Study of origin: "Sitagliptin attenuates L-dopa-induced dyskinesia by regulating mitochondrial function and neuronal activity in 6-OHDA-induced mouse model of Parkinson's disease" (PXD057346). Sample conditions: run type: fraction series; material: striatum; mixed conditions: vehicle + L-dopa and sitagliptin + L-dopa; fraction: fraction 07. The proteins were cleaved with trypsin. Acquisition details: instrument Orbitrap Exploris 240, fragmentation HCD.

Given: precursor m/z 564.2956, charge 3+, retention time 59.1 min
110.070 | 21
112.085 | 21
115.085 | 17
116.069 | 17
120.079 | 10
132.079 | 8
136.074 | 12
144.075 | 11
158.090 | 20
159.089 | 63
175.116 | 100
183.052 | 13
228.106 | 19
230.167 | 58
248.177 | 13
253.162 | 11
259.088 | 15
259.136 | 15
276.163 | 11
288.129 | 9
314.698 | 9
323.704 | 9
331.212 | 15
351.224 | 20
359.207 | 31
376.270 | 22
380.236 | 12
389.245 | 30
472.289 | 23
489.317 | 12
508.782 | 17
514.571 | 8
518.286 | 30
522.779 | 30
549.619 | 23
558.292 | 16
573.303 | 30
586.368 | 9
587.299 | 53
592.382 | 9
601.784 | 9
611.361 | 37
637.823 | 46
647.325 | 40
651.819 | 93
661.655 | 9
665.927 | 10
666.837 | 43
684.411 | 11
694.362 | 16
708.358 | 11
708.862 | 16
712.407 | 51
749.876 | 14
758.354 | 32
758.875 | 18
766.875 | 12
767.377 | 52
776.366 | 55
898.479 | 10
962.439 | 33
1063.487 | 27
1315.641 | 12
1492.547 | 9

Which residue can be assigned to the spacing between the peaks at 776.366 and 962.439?
Gap: 186.073 | Match: tryptophan (W) | Residue mass: 186.079

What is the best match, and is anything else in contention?
[TMT6plex]-ELRTWEEELTR, probability 99%

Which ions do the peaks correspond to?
{"112.085": "imm(R-NH3)", "158.090": "y1-NH3", "159.089": "imm(W)", "175.116": "y1", "230.167": "whole tag", "259.088": "internal EE", "259.136": "y2-NH3", "276.163": "y2", "288.129": "internal TW", "314.698": "b3++", "331.212": "a1", "359.207": "b1", "389.245": "y3", "472.289": "b2", "518.286": "y4", "522.779": "b6++", "558.292": "p-H2O+++", "587.299": "b7++", "601.784": "y9-NH3++", "611.361": "b3-NH3", "647.325": "y5", "651.819": "b8++", "666.837": "y10++", "708.358": "b9++", "708.862": "b9++ isotope", "712.407": "b4-NH3", "749.876": "b10-H2O++", "758.354": "y6-H2O", "776.366": "y6", "898.479": "b5-NH3", "962.439": "y7", "1063.487": "y8", "1315.641": "y10-NH3"}

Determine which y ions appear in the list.
y1, y2, y3, y4, y5, y6, y7, y8 and y10.